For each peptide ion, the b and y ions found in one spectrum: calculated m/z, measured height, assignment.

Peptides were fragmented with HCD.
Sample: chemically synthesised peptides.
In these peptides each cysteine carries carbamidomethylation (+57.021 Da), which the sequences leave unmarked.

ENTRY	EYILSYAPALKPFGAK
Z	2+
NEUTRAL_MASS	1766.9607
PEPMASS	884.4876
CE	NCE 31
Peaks
147.1128 [3] <y1>
218.1499 [2] <y2>
275.1714 [6] <y3>
293.1132 [100] <b2>
406.1973 [48] <b3>
422.2398 [4] <y4>
464.7844 [11] <y9++>
500.3029 [5] <y10++>
519.2925 [92] <y5>
581.8346 [2] <y11++>
606.3134 [5] <b5>
625.3450 [4] <b11++>
647.3875 [18] <y6>
681.8926 [6] <y13++>
738.4347 [3] <y14++>
760.4716 [7] <y7>
769.3767 [1] <b6>
831.5087 [5] <y8>
840.4138 [2] <b7>
928.5615 [95] <y9>
999.5986 [36] <y10>
1162.6619 [18] <y11>
1249.6940 [31] <y12>
1362.7780 [14] <y13>
1475.8621 [2] <y14>

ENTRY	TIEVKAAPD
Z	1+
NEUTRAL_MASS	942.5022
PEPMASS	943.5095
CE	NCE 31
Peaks
215.1390 [35] <b2>
231.0975 [7] <y2>
302.1347 [10] <y3>
344.1816 [100] <b3>
443.2500 [30] <b4>
501.2667 [21] <y5>
571.3450 [11] <b5>
600.3351 [12] <y6>
642.3821 [79] <b6>
713.4192 [86] <b7>

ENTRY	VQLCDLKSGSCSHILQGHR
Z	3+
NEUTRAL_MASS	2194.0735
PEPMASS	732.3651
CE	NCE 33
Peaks
175.1190 [34] <y1>
228.1343 [100] <b2>
341.2183 [10] <b3>
369.1993 [20] <y3>
430.7461 [11] <y7++>
497.2579 [27] <y4>
554.2775 [5] <y9++>
610.3420 [67] <y5>
626.3042 [5] <y11++>
669.8202 [26] <y12++>
733.8677 [30] <y13++>
736.8347 [9] <b13++>
790.4097 [32] <y14++>
847.9232 [22] <y15++>
860.4849 [11] <y7>
927.9385 [40] <y16++>
944.4870 [3] <b8>
947.5170 [10] <y8>
984.4805 [68] <y17++>
1107.5476 [5] <y9>
1194.5796 [4] <y10>
1251.6011 [11] <y11>
1335.6031 [4] <b12>
1338.6332 [21] <y12>

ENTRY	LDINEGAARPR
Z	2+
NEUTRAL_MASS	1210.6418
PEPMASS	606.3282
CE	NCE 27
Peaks
175.1190 [3] <y1>
229.1183 [5] <b2>
272.1717 [6] <y2>
314.1879 [8] <y6++>
378.7092 [2] <y7++>
435.7307 [3] <y8++>
456.2453 [1] <b4>
492.2727 [100] <y9++>
549.7861 [4] <y10++>
585.2878 [3] <b5>
627.3685 [9] <y6>
756.4111 [3] <y7>
870.4540 [3] <y8>
940.4847 [4] <b9>

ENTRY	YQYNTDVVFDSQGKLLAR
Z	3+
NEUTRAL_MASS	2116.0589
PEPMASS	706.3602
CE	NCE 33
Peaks
175.1190 [28] <y1>
246.1561 [14] <y2>
292.1292 [69] <b2>
359.2401 [14] <y3>
436.7693 [9] <y8++>
455.1925 [6] <b3>
472.3242 [17] <y4>
494.2827 [8] <y9++>
567.8170 [22] <y10++>
600.4191 [5] <y5>
617.3511 [26] <y11++>
657.4406 [32] <y6>
666.8853 [17] <y12++>
724.3988 [14] <y13++>
774.9227 [22] <y14++>
785.4992 [11] <y7>
831.9441 [23] <y15++>
872.5312 [46] <y8>
913.4758 [23] <y16++>
987.5582 [52] <y9>
1134.6266 [100] <y10>
1233.6949 [60] <y11>
1332.7634 [14] <y12>
1447.7904 [8] <y13>
1548.8380 [6] <y14>

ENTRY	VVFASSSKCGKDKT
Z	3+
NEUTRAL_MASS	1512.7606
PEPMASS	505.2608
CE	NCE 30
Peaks
120.0655 [2] <y1>
199.1441 [21] <b2>
248.1605 [3] <y2>
346.2125 [2] <b3>
363.1874 [2] <y3>
505.7504 [11] <y9++>
548.3038 [2] <y5>
549.2664 [16] <y10++>
584.7850 [21] <y11++>
658.3192 [100] <y12++>
707.8534 [16] <y13++>
923.4615 [2] <y8>
1010.4935 [2] <y9>
1097.5255 [3] <y10>

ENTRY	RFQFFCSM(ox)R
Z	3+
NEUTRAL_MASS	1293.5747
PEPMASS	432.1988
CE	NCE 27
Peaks
175.1190 [5] <y1>
205.0968 [2] <y3++>
216.6213 [7] <b3++>
285.1122 [7] <y4++>
304.1768 [9] <b2>
322.1544 [3] <y2>
358.6464 [5] <y5++>
409.1864 [31] <y3>
432.2354 [100] <b3>
569.2170 [73] <y4>
579.3038 [98] <b4>
716.2855 [15] <y5>
726.3722 [18] <b5>
863.3539 [2] <y6>

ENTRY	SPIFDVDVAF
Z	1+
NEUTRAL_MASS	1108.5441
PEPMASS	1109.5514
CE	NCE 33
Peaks
166.0863 [3] <y1>
185.0921 [28] <b2>
237.1234 [3] <y2>
298.1761 [76] <b3>
445.2445 [35] <b4>
560.2715 [100] <b5>
659.3399 [31] <b6>
774.3668 [78] <b7>
873.4352 [12] <b8>
944.4724 [5] <b9>

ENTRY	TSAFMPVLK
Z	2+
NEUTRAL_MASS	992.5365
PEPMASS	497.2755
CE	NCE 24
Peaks
147.1128 [7] <y1>
189.0870 [63] <b2>
260.1241 [12] <b3>
260.1969 [5] <y2>
367.7171 [4] <y6++>
403.2357 [9] <y7++>
407.1925 [6] <b4>
446.7517 [8] <y8++>
456.3181 [30] <y4>
538.2330 [3] <b5>
587.3585 [34] <y5>
734.4269 [62] <y6>
805.4641 [100] <y7>
847.4382 [1] <b8>
892.4961 [15] <y8>

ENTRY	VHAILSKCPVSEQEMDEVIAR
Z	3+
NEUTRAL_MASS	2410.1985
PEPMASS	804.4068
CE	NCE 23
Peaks
237.1346 [73] <b2>
308.1717 [36] <b3>
421.2558 [18] <b4>
534.3398 [18] <b5>
553.3130 [18] <b10++>
661.3503 [9] <b12++>
702.3781 [9] <y6>
725.3796 [9] <b13++>
751.8614 [9] <y13++>
789.9009 [18] <b14++>
831.8767 [9] <y14++>
833.4186 [18] <y7>
939.4402 [27] <y16++>
962.4612 [18] <y8>
995.9822 [27] <y17++>
1052.5243 [27] <y18++>
1088.0428 [100] <y19++>
1090.5198 [9] <y9>
1306.5944 [18] <y11>

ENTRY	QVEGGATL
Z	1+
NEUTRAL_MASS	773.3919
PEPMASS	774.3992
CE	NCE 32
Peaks
132.1019 [5] <y1>
228.1343 [100] <b2>
233.1496 [85] <y2>
304.1867 [10] <y3>
357.1768 [78] <b3>
414.1983 [29] <b4>
418.2296 [7] <y5>
471.2198 [37] <b5>
542.2569 [61] <b6>
547.2722 [41] <y6>
643.3046 [39] <b7>